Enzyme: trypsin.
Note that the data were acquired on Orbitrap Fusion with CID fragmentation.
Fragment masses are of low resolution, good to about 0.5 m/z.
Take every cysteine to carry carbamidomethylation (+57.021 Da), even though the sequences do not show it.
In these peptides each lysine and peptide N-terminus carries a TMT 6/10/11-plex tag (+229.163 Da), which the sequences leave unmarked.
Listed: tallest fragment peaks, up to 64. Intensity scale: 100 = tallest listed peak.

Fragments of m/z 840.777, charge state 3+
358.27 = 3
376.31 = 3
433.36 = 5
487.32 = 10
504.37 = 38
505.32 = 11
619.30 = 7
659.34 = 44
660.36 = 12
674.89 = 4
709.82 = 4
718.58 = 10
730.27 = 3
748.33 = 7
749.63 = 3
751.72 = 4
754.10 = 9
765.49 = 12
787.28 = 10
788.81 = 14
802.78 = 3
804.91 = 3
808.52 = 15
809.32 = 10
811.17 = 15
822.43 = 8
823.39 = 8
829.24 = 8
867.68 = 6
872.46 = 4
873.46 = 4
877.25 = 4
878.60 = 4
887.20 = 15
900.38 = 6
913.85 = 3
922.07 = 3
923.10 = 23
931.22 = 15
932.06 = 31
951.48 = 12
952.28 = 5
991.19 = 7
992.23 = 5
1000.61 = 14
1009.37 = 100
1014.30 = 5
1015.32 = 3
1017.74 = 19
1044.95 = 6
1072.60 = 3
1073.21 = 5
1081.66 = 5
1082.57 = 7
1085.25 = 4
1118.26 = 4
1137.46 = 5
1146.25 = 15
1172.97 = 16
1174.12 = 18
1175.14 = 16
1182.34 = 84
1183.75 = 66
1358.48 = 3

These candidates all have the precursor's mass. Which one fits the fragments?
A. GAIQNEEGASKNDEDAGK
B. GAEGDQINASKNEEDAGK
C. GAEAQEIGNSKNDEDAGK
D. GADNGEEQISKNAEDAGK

B, GAEGDQINASKNEEDAGK. Matched b and y ions: 13 for A, 30 for B, 15 for C and 12 for D.

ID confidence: 99%
Fragment annotation: 376.31 y1; 433.36 y2; 487.32 b3; 504.37 y3; 505.32 y3 M+1; 619.30 y4; 659.34 b5; 660.36 b5 M+1; 674.89 y8^2; 718.58 y9^2; 748.33 y5; 754.10 y10^2; 765.49 b11^2; 787.28 b6; 811.17 y11^2; 822.43 b12^2; 867.68 y12^2; 887.20 b13^2; 900.38 b7; 951.48 b14^2; 1009.37 b15^2; 1017.74 y15^2